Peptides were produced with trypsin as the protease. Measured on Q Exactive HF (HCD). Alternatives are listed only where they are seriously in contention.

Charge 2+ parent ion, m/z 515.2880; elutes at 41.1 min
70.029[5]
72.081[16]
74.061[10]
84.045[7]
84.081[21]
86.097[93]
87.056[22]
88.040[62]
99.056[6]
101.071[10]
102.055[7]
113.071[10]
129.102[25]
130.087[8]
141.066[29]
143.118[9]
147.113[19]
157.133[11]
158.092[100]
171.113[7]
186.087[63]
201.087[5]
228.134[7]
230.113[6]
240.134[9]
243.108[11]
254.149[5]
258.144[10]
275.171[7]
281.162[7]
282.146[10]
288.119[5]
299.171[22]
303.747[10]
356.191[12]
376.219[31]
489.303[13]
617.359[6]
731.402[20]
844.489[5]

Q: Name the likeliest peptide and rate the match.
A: NALNQLTQK (prob. 99%)

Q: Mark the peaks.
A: 74.061 immonium T, 84.045 immonium Q-NH3, 84.081 immonium K-NH3, 86.097 immonium L/I, 87.056 a1+, 101.071 immonium Q, 129.102 y1-H2O+, 130.087 y1-NH3+, 147.113 y1+, 158.092 a2+, 186.087 b2+, 228.134 internal-LN, 230.113 internal-TQ, 243.108 internal-NQ, 258.144 y2-NH3+, 275.171 y2+, 281.162 b3-H2O+, 282.146 b3-NH3+, 299.171 b3+, 356.191 internal-LNQ, 376.219 y3+, 489.303 y4+, 617.359 y5+, 731.402 y6+, 844.489 y7+

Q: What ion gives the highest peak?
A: At m/z 158.092: a2+, corresponding to the first 2 residues (NA), charge 1+, minus CO.

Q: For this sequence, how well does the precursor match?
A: The calculated value is m/z 515.2880, and the resulting error is 0.0 ppm.

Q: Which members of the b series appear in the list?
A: b2 and b3.

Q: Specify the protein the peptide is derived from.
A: DUF1542 domain-containing protein (FTRO_0010680, A0A3F3GW66), residues 574 to 582.